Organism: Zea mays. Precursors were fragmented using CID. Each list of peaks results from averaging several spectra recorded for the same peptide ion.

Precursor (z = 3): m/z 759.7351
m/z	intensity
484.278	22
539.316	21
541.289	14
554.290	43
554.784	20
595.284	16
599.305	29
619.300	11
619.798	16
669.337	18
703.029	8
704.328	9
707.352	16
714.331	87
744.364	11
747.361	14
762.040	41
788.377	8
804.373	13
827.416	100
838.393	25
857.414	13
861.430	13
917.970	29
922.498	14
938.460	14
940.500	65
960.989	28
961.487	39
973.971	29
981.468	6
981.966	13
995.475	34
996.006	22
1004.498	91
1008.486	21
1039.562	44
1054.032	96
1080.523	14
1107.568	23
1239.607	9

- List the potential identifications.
  AVVSSLGEHNLMVILDN[+0.9840]HLSK (confident)

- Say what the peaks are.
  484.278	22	y4
539.316	21	b6-H2O
541.289	14	none
554.290	43	b11²⁺
554.784	20	b11²⁺+i
595.284	16	none
599.305	29	y5
619.300	11	none
619.798	16	b12²⁺
669.337	18	b13²⁺
703.029	8	y19³⁺
704.328	9	none
707.352	16	none
714.331	87	y6
744.364	11	none
747.361	14	none
762.040	41	none
788.377	8	none
804.373	13	none
827.416	100	y7
838.393	25	none
857.414	13	none
861.430	13	none
917.970	29	none
922.498	14	y8-H2O
938.460	14	none
940.500	65	y8
960.989	28	y17²⁺
961.487	39	y17²⁺+i
973.971	29	none
981.468	6	none
981.966	13	none
995.475	34	none
996.006	22	none
1004.498	91	y18²⁺
1008.486	21	none
1039.562	44	y9
1054.032	96	y19²⁺
1080.523	14	none
1107.568	23	b11
1239.607	9	none